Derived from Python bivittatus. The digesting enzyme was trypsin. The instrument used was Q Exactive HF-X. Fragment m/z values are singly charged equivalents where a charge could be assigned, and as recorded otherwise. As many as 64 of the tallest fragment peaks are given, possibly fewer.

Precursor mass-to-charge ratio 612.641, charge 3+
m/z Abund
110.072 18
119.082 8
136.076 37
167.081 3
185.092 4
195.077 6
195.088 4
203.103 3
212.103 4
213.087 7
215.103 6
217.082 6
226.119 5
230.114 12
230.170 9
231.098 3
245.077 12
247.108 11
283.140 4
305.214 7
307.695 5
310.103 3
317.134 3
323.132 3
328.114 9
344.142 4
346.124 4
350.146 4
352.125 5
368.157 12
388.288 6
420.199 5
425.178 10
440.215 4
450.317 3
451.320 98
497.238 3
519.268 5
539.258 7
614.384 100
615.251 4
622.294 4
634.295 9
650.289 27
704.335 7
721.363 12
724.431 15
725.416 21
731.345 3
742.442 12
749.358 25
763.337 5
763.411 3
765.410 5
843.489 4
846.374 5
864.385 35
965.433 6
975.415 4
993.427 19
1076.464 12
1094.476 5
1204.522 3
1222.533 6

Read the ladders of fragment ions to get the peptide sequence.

Taking the precursor at m/z 612.641 with its charge of 3+, we get a neutral mass of 1834.901 Da.

y series, read from the C-terminus, beginning at water plus a proton (19.018):
y1 451.320: +432.302 = K(+304.21)
y2 614.384: +163.064 = Y
y3 742.442: +128.058 = Q
y4 843.489: +101.047 = T
Between the last y ion and the whole peptide (MH+): 992.42 = unidentified residues

b fragments, read from the N-terminus, starting with one proton (1.007):
b2 231.098: +230.091 = a gap (could be E + T, or M + V, in either order)
b3 368.157: +137.059 = H
b4 425.178: +57.021 = G
b6 650.289: +225.111 = a gap (could be P + Q, in either order)
b7 749.358: +99.069 = V
b8 864.385: +115.027 = D
b9 993.427: +129.042 = E
b10 1094.476: +101.049 = T
b11 1222.533: +128.057 = Q
Delta (MH+ - H2O - last b): 595.36 = a gap (could be K(+304.21) + Y, in either order)

These steps get as far as <gap 230.091>HG<gap 225.111>VDETQYK[TMTpro], leaving the gaps open.

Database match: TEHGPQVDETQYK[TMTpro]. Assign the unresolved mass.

Gap 230.091 -> TE (230.090)
Gap 225.111 -> PQ (225.111)
The peptide's calculated mass is 1834.902 Da.

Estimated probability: 99%
Labelled peaks: imm H (110.072), imm Y (136.076), HG internal (195.088), a2 (203.103), TQ-H2O internal (212.103), b2-H2O (213.087), VD internal (215.103), DE-CO internal (217.082), PQ internal (226.119), TQ internal (230.114), b2 (231.098), DE internal (245.077), GPQ internal (283.140), tag ion (305.214), y2++ (307.695), b6-NH3++ (317.134), DET-H2O internal (328.114), DET internal (346.124), b3-H2O (350.146), b3 (368.157), HGPQ internal (420.199), b4 (425.178), PQVD internal (440.215), y1 (451.320), y2 (614.384), a6 (622.294), b6 (650.289), a7 (721.363), y3-H2O (724.431), y3-NH3 (725.416), b7-H2O (731.345), y3 (742.442), b7 (749.358), y4 (843.489), b8-H2O (846.374), b8 (864.385), a9 (965.433), b9-H2O (975.415), b9 (993.427), b10-H2O (1076.464), b10 (1094.476), b11-H2O (1204.522), b11 (1222.533)